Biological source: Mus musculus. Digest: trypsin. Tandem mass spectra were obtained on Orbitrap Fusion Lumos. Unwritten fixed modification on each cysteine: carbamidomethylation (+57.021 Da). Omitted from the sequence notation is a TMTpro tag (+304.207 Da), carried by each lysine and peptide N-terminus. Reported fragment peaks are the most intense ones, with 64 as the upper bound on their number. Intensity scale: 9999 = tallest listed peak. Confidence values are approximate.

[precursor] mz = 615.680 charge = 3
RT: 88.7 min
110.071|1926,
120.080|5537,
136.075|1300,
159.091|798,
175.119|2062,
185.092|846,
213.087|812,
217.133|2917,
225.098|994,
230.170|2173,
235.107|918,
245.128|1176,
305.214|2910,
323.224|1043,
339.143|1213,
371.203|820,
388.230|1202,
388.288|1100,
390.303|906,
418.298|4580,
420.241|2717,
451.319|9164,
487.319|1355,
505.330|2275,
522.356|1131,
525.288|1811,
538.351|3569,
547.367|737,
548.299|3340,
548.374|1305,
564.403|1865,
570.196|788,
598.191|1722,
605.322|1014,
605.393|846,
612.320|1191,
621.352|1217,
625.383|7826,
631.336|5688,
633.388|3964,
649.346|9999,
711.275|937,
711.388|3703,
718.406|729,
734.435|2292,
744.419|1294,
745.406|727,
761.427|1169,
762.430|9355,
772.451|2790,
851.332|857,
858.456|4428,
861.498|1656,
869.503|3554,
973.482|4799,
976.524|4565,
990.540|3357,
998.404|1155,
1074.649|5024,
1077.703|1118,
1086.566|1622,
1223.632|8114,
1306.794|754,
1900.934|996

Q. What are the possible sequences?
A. DQTIVDPFSSK (confidence 99%)

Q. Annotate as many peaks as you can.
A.
451.319	y1
538.351	y2
625.383	y3
772.451	y4
869.503	y5
420.241	b1
548.299	b2
649.346	b3
762.430	b4
861.498	b5
976.524	b6
631.336	b3-H2O
744.419	b4-H2O
745.406	b4-NH3
621.352	a3
734.435	a4
185.092	internal DP-CO
213.087	internal DP
217.133	internal PF-CO
235.107	internal FS
245.128	internal PF
120.080	imm F
305.214	whole tag
Likely also present: LSQELDFVSHNVR [z=3] - y1 175.119, y3 388.230, b2 505.330, y4 525.288, y5 612.320, b3 633.388, y6 711.388, y7 858.456, y8 973.482, b6 990.540, y9 1086.566